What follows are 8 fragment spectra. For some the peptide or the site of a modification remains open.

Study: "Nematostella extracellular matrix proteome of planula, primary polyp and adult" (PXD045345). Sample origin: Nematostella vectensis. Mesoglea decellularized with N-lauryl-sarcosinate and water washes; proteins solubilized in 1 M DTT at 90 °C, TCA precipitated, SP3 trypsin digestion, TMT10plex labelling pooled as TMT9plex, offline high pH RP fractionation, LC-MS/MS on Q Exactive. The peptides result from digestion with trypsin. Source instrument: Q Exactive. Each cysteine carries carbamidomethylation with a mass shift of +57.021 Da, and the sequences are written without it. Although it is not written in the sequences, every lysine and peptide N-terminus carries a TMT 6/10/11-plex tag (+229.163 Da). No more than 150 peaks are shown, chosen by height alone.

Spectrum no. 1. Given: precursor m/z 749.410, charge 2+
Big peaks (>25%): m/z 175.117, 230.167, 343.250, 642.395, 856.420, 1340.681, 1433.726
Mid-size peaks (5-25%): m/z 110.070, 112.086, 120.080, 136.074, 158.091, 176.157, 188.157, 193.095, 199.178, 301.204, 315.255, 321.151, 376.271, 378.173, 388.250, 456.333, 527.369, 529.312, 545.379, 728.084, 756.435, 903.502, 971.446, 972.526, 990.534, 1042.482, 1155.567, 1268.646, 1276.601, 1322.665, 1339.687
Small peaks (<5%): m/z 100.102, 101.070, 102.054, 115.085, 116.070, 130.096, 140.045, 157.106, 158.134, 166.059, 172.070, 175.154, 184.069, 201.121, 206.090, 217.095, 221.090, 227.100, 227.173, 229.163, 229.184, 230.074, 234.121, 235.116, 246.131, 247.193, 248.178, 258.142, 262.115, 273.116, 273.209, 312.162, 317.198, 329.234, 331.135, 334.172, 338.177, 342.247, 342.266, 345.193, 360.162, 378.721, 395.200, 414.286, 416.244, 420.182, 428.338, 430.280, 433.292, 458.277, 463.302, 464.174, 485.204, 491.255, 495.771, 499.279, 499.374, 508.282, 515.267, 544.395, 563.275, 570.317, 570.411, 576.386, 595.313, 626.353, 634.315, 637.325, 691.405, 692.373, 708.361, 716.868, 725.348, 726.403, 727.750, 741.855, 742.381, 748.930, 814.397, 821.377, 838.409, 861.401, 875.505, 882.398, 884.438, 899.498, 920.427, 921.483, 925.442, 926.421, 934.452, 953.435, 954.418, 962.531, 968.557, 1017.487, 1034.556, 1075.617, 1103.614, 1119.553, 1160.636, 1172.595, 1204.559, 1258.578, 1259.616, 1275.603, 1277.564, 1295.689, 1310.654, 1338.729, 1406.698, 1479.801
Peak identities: 175.117 (y_1 +R); 338.177 (y_2 +Y); 395.200 (y_3 +G); 508.282 (y_4 +L); 595.313 (y_5 +S); 742.381 (y_6 +F); 856.420 (y_7 +N); 971.446 (y_8 +N[+0.9840]); 1042.482 (y_9 +A); 1155.567 (y_10 +I); 343.250 (b_1 +L); 456.333 (b_2 +I); 527.369 (b_3 +A); 642.395 (b_4 +N[+0.9840]); 756.435 (b_5 +N); 903.502 (b_6 +F); 990.534 (b_7 +S); 1103.614 (b_8 +L); 1160.636 (b_9 +G); 157.106 (y_1-H2O); 158.091 (y_1-NH3); 321.151 (y_2-NH3); 378.173 (y_3-NH3); 491.255 (y_4-NH3); 725.348 (y_6-NH3); 838.409 (y_7-H2O); 953.435 (y_8-H2O); 954.418 (y_8-NH3); 972.526 (b_7-H2O); 315.255 (a_1); 428.338 (a_2); 499.374 (a_3); 875.505 (a_6); 1075.617 (a_8); 193.095 (internal GY-CO); 201.121 (internal SL); 221.090 (internal GY); 230.074 (internal N[+0.9840]N); 234.121 (internal NF-CO); 258.142 (internal SLG); 262.115 (internal NF); 334.172 (internal LGY); 464.174 (internal N[+0.9840]NFS); 112.086 (imm. R-NH3); 120.080 (imm. F); 136.074 (imm. Y); 230.167 (intact tag)
Possible peptides:
1) LIAN[+0.9840]NFSLGYR 99%
Modified residues: deamidation on N4; Elemental formula: C66[13C]4H109N16[15N]O19; Cleavages seen: 10 of 10; From protein: Voltage-dependent anion-selective channel protein 2 (NEMVEDRAFT_v1g194326, A7SWS9); Protein's organism: Nematostella vectensis

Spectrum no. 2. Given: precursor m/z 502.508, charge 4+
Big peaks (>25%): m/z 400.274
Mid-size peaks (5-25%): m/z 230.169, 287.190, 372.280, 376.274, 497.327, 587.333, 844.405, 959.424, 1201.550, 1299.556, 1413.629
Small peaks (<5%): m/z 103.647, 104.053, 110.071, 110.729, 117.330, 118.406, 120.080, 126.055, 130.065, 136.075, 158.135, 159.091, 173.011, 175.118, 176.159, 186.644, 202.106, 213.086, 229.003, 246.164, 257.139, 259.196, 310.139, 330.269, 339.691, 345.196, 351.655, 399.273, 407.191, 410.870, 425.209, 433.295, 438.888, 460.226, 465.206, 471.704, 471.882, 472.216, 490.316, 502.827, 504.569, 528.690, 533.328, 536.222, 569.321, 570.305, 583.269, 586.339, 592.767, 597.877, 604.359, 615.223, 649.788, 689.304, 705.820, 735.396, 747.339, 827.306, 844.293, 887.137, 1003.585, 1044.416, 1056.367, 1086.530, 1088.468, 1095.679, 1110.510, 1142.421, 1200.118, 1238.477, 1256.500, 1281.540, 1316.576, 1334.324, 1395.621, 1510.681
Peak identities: 376.274 (y_1 +K); 433.295 (y_2 +G); 490.316 (y_3 +G); 604.359 (y_4 +N); 735.396 (y_5 +M); 1088.468 (y_7 +E[+37.9469]W); 1201.550 (y_8 +I); 1316.576 (y_9 +D); 1413.629 (y_10 +P); 1510.681 (y_11 +P); 287.190 (b_1 +G); 400.274 (b_2 +L); 497.327 (b_3 +P); 1086.530 (b_8); 587.333 (y_4-NH3); 536.222 (y_7-NH3++); 592.767 (y_8-NH3++); 1299.556 (y_9-NH3); 649.788 (y_9-H2O++); 1395.621 (y_10-H2O); 259.196 (a_1); 372.280 (a_2); 213.086 (internal PD); 310.139 (internal PPD); 407.191 (internal PPPD); 104.053 (imm. M); 159.091 (imm. W); 230.169 (intact tag)
Possible peptides:
1) GLPPPDIEWMNGGK + a calcium ion in place of two protons (+37.947 Da) (site open) 90%
From protein: Ig-like domain-containing protein (NEMVEDRAFT_v1g384, A7SVH4); Protein's organism: Nematostella vectensis

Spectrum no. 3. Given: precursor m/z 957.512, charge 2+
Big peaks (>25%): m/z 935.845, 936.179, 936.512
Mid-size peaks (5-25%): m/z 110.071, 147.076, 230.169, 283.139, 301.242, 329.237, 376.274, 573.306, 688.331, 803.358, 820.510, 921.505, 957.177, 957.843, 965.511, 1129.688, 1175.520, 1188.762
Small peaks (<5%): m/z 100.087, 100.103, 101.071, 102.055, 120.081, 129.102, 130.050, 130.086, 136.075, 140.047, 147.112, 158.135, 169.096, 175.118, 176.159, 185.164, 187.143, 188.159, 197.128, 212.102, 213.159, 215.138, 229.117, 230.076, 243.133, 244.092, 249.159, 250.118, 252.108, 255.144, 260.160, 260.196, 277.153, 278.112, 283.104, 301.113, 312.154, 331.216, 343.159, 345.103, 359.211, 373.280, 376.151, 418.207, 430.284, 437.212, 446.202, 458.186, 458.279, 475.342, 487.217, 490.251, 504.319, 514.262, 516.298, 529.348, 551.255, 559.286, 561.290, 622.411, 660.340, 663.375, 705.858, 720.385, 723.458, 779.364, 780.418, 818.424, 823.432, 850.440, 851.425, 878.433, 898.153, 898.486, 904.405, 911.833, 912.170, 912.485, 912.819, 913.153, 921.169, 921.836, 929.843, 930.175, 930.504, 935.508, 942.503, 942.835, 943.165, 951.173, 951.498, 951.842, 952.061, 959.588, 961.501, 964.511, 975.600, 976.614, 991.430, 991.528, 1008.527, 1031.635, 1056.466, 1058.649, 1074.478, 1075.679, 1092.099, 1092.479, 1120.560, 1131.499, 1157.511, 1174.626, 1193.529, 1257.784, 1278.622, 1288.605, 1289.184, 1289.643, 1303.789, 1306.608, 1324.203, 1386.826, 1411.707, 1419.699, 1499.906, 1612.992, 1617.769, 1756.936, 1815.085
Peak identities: 147.076 (y_1 +Q); 260.160 (y_2 +L); 331.216 (b_1 +T); 516.298 (b_3 +GQ); 720.385 (b_5 +FG); 851.425 (b_6 +M); 964.511 (b_7 +I); 243.133 (y_2-NH3); 823.432 (a_6); 936.512 (a_7); 101.071 (imm. Q); 102.055 (imm. E); 120.081 (imm. F); 136.075 (imm. Y); 230.169 (intact tag); 965.511 (b_7 M+1)
Possible peptides:
1) TGQFGMIPANYLELQ as its M+3 isotope 50%

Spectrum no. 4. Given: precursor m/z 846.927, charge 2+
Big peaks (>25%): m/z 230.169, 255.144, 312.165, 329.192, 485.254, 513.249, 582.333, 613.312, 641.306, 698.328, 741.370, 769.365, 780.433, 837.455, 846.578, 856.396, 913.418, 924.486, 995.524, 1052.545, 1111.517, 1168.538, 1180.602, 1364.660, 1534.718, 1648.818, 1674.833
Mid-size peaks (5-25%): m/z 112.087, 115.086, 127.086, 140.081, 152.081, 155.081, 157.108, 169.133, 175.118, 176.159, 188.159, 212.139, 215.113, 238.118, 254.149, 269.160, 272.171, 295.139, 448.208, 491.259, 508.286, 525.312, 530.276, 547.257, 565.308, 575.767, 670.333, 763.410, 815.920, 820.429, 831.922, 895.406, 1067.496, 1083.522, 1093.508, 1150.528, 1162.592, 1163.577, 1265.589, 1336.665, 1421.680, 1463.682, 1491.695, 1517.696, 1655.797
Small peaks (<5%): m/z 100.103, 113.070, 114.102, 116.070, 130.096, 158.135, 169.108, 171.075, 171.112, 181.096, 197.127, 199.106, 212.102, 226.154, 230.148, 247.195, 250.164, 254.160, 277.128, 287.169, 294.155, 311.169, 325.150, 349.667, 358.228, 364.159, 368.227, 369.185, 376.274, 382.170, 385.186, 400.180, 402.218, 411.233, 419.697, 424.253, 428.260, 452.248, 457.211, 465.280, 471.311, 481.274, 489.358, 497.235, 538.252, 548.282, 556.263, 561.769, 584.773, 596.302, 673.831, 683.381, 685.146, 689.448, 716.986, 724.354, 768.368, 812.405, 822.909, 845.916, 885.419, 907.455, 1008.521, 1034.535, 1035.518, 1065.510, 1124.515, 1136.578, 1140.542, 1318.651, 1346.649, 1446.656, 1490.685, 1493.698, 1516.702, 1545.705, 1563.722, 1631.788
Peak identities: 175.118 (y_1 +R); 272.171 (y_2 +P); 329.192 (y_3 +G); 428.260 (y_4 +V); 525.312 (y_5 +P); 582.333 (y_6 +G); 683.381 (y_7 +T); 780.433 (y_8 +P); 837.455 (y_9 +G); 924.486 (y_10 +S); 995.524 (y_11 +A); 1052.545 (y_12 +G); 1180.602 (y_13 +Q); 513.249 (b_3 +N[-17.0265]GE); 641.306 (b_4 +Q); 698.328 (b_5 +G); 769.365 (b_6 +A); 856.396 (b_7 +S); 913.418 (b_8 +G); 1111.517 (b_10 +PT); 1168.538 (b_11 +G); 1265.589 (b_12 +P); 1364.660 (b_13 +V); 1421.680 (b_14 +G); 157.108 (y_1-H2O); 254.160 (y_2-H2O); 255.144 (y_2-NH3); 312.165 (y_3-NH3); 411.233 (y_4-NH3); 508.286 (y_5-NH3); 565.308 (y_6-NH3); 763.410 (y_8-NH3); 820.429 (y_9-NH3); 907.455 (y_10-NH3); 1034.535 (y_12-H2O); 1035.518 (y_12-NH3); 1162.592 (y_13-H2O); 1163.577 (y_13-NH3); 895.406 (b_8-H2O); 1093.508 (b_10-H2O); 1150.528 (b_11-H2O); 1346.649 (b_13-H2O); 485.254 (a_3); 613.312 (a_4); 670.333 (a_5); 741.370 (a_6); 885.419 (a_8); 1083.522 (a_10); 1140.542 (a_11); 1336.665 (a_13); 127.086 (internal GP-CO); 155.081 (internal GP); 169.133 (internal PV-CO); 171.112 (internal PT-CO); 181.096 (internal PT-H2O); 197.127 (internal PV); 199.106 (internal PT); 254.149 (internal GPV); 311.169 (internal GPVG); 452.248 (internal PTGPV); 112.087 (imm. R-NH3); 230.169 (intact tag)
Possible peptides:
1) N[-17.0265]GEQGASGPTGPVGPR 70%

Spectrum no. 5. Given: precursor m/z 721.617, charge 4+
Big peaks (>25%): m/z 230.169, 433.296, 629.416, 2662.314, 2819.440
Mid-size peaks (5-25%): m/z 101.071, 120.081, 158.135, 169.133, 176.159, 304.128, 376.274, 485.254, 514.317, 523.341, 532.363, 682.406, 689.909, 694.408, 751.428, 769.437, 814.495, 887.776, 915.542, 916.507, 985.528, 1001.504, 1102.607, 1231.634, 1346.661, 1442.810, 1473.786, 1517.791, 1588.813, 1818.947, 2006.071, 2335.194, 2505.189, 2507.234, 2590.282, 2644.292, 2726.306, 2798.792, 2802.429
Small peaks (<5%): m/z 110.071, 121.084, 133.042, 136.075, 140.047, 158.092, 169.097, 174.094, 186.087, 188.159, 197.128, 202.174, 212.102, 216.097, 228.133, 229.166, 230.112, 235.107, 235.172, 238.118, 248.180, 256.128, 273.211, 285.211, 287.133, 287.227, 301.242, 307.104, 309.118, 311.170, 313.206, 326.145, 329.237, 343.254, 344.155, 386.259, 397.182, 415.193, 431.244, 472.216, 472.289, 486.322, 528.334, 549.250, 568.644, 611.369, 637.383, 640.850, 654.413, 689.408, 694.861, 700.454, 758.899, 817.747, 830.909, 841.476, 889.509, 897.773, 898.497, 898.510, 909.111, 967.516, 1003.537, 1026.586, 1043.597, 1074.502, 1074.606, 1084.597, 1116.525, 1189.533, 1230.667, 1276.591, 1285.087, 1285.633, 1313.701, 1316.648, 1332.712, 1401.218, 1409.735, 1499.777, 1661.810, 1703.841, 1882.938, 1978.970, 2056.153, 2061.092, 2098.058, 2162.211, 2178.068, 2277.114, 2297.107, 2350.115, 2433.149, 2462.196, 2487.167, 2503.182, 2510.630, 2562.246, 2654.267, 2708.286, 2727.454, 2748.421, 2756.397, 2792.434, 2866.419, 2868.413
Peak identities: 376.274 (y_1 +K); 523.341 (y_2 +F); 637.383 (y_3 +N); 694.408 (y_4 +G); 841.476 (y_5 +F); 1001.504 (y_6 +C); 1116.525 (y_7 +D); 1473.786 (y_8 +K); 1588.813 (y_9 +D); 1703.841 (y_10 +D); 2061.092 (y_11 +K); 549.250 (b_3 +M[+15.9949]GD); 485.254 (b_3-CH4SO); 120.081 (imm. F); 133.042 (imm. C(cam)); 230.169 (intact tag); 121.084 (imm. F M+1)
Possible peptides:
1) M[+15.9949]GDLCKDDKDCFGNFK as its M+1 isotope 90%
Modified residues: oxidation on M1; Elemental formula: C113[13C]16H204N26[15N]4O37S3; Cleavages seen: 12 of 15; From protein: WAP domain-containing protein (NEMVEDRAFT_v1g113727, A7SCV5); Protein's organism: Nematostella vectensis

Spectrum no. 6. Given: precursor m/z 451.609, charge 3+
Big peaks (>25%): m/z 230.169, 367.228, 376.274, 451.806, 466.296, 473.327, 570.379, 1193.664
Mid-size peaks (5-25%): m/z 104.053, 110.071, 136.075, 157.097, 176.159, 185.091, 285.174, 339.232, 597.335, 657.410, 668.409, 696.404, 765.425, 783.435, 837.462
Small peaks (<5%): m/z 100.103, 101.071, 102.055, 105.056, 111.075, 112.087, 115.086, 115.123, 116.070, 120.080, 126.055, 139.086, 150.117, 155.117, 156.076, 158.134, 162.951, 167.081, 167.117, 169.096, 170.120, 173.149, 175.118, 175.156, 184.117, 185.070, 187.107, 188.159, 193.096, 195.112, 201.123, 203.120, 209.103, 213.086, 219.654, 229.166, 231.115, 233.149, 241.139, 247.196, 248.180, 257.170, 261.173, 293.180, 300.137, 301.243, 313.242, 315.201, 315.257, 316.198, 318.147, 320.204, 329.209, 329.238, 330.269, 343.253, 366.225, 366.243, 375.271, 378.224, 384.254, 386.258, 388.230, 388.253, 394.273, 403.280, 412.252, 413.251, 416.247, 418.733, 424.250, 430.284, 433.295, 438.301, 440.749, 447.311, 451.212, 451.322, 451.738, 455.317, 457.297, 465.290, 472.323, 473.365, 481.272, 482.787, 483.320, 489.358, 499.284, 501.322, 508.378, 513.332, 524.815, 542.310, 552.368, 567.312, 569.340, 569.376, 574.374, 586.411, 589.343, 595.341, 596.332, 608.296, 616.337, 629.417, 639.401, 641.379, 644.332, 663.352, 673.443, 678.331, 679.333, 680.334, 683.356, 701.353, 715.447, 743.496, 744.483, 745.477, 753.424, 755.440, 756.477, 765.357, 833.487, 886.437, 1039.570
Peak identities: 376.274 (y_1 +K); 473.327 (y_2 +P); 570.379 (y_3 +P); 657.410 (y_4 +S); 329.209 (y_4++); 756.477 (y_5 +V); 367.228 (b_1 +H); 184.117 (b_1++); 466.296 (b_2 +V); 597.335 (b_3 +M); 696.404 (b_4 +V); 783.435 (b_5 +S); 440.749 (b_6++ +P); 455.317 (y_2-H2O); 552.368 (y_3-H2O); 639.401 (y_4-H2O); 320.204 (y_4-H2O++); 765.425 (b_5-H2O); 339.232 (a_1); 438.301 (a_2); 569.340 (a_3); 668.409 (a_4); 755.440 (a_5); 157.097 (internal SP-CO); 167.081 (internal SP-H2O); 167.117 (internal PP-CO); 169.096 (internal VS-H2O); 185.091 (internal SP); 187.107 (internal VS); 195.112 (internal PP); 203.120 (internal VM-CO); 231.115 (internal VM); 300.137 (internal MVS-H2O); 318.147 (internal MVS); 104.053 (imm. M); 110.071 (imm. H); 230.169 (intact tag); 105.056 (imm. M M+1); 111.075 (imm. H M+1)
Possible peptides:
1) HVMVSPPK 99%
Modified residues: only the fixed ones; Elemental formula: C56[13C]8H107N13[15N]2O14S; Cleavages seen: 7 of 7; From protein: Calponin-homology (CH) domain-containing protein (NEMVEDRAFT_v1g239614, A7RNL3); Protein's organism: Nematostella vectensis

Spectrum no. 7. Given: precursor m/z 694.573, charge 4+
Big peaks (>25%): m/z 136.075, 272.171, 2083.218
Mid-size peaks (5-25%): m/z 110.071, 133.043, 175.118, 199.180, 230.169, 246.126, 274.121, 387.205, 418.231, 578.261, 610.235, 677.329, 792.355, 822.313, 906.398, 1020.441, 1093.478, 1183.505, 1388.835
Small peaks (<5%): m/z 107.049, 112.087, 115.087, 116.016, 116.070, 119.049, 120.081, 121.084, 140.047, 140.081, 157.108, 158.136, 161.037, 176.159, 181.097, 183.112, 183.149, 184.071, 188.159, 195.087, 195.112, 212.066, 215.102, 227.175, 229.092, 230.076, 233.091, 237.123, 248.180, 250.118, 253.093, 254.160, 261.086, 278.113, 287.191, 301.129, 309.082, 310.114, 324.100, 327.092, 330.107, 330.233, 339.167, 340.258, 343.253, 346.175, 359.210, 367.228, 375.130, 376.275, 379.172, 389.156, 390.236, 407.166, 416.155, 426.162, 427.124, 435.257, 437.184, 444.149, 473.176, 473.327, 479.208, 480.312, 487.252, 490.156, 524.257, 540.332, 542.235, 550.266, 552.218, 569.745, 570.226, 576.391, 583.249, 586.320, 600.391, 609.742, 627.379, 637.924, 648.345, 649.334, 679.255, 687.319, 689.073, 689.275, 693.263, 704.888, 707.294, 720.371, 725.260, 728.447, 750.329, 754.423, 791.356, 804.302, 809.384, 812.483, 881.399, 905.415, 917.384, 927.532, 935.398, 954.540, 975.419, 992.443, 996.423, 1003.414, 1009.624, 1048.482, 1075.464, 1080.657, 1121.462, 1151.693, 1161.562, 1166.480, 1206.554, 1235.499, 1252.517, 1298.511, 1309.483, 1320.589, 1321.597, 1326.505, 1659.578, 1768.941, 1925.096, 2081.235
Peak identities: 175.118 (y_1 +R); 272.171 (y_2 +P); 524.257 (y_4 +HD); 687.319 (y_5 +Y); 881.399 (y_7 +GH); 996.423 (y_8 +N[+0.9840]); 1093.478 (y_9 +P); 1206.554 (y_10 +L); 287.191 (b_1 +G); 418.231 (b_2 +M); 578.261 (b_3 +C); 677.329 (b_4 +V); 792.355 (b_5 +D); 906.398 (b_6 +N); 1020.441 (b_7 +N); 1183.505 (b_8 +Y); 157.108 (y_1-H2O); 254.160 (y_2-H2O); 1075.464 (y_9-H2O); 1003.414 (b_7-NH3); 1166.480 (b_8-NH3); 1326.505 (b_9-NH3); 390.236 (a_2); 550.266 (a_3); 649.334 (a_4); 992.443 (a_7); 195.087 (internal GH); 199.180 (internal LL-CO); 215.102 (internal VD); 227.175 (internal LL); 229.092 (internal NN); 230.076 (internal DN); 246.126 (internal CL-CO); 250.118 (internal NY-CO); 253.093 (internal HD); 274.121 (internal CL); 278.113 (internal NY); 301.129 (internal HY); 310.114 (internal N[+0.9840]GH); 324.100 (internal YC); 340.258 (internal LLL); 375.130 (internal CVD); 387.205 (internal CLL); 407.166 (internal PN[+0.9840]GH); 416.155 (internal YHD); 437.184 (internal YCL); 473.176 (internal N[+0.9840]GHY); 570.226 (internal PN[+0.9840]GHY); 110.071 (imm. H); 112.087 (imm. R-NH3); 133.043 (imm. C(cam)); 136.075 (imm. Y); 230.169 (intact tag)
Possible peptides:
1) GMCVDNNYCLLLPN[+0.9840]GHYHDPR 99%
Modified residues: deamidation on N14; Elemental formula: C116[13C]4H180N33[15N]O36S3; Cleavages seen: 16 of 20

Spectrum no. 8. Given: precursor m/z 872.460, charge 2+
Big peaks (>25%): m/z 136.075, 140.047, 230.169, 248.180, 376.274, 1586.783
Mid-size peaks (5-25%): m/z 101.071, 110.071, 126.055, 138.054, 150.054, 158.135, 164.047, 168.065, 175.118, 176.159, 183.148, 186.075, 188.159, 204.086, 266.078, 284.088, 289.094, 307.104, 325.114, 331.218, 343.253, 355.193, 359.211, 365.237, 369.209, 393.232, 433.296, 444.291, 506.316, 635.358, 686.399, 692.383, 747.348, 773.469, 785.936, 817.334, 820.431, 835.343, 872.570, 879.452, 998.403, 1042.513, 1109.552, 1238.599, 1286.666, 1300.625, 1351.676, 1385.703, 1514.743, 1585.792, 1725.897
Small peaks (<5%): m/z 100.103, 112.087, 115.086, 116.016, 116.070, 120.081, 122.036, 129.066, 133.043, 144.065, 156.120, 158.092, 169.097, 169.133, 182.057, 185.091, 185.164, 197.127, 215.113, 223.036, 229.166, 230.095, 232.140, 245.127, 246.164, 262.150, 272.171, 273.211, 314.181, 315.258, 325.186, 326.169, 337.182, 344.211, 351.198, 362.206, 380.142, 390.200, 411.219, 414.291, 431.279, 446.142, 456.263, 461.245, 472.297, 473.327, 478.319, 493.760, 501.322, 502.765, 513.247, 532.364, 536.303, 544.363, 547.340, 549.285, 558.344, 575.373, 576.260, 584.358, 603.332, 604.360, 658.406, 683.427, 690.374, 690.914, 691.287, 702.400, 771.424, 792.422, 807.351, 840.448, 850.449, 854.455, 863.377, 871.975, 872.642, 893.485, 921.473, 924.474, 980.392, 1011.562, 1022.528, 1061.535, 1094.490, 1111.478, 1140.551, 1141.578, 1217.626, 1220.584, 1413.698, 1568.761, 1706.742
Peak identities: 376.274 (y_1 +K); 547.340 (y_3 +GN); 604.360 (y_4 +G); 792.422 (y_6 +GM); 879.452 (y_7 +S); 1042.513 (y_8 +Y); 1141.578 (y_9 +V); 1385.703 (y_11 +PF); 359.211 (b_1 +E); 456.263 (b_2 +P); 603.332 (b_3 +F); 702.400 (b_4 +V); 1140.551 (b_8); 513.247 (y_8-NH3++); 331.218 (a_1); 120.081 (imm. F); 136.075 (imm. Y); 230.169 (intact tag)
Possible peptides:
1) EPFVYSGMGGNK 85%
Modified residues: only the fixed ones; Elemental formula: C73[13C]8H124N16[15N]2O22S; Cleavages seen: 9 of 11; From protein: BPTI/Kunitz inhibitor domain-containing protein (NEMVEDRAFT_v1g49454, A7SCV2); Protein's organism: Nematostella vectensis